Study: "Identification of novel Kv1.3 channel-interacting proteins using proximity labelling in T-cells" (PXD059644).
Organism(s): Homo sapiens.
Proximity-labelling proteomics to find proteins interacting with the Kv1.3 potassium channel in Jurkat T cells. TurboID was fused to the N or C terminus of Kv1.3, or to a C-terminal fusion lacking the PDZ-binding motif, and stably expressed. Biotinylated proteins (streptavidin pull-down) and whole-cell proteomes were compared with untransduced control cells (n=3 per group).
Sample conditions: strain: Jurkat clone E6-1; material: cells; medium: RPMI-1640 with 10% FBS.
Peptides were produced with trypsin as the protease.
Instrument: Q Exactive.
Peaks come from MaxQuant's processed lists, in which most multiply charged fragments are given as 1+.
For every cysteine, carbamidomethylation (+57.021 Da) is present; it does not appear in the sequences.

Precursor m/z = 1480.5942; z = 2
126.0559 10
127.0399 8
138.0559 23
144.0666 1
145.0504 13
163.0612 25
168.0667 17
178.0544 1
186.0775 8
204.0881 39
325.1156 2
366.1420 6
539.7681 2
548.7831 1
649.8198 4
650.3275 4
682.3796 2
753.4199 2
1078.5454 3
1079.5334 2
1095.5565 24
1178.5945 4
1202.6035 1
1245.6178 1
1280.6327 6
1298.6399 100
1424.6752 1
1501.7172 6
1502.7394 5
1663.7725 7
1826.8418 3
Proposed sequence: MPN(HexNAc2Hex9)ASFSTLK
Estimated confidence: 90%
Modifications: an N-glycan of composition HexNAc2Hex9 on N3 | Formula: C118H194N14O70S | Theoretical neutral mass: 2959.1772 Da | Precursor error: -1.1 ppm | Backbone bonds with an ion: 2 of 9 | Precursor neutral mass: 2959.174 Da | Stretches of unproven order: M1-N3, S5-K10
Fragment matches: 1298.64 = Y1 | 204.09 = HexNAc | 1095.56 = Y0 | 138.06 = HexNAc fragment | 168.07 = HexNAc-2H2O | 186.08 = HexNAc-H2O | 1663.77 = Y3 | 366.14 = HexHexNAc | 1501.72 = Y2 | 650.33 = Y1++ isotope | 649.82 = Y1++ | 682.38 = y6 | 753.42 = y7 | 144.07 = HexNAc fragment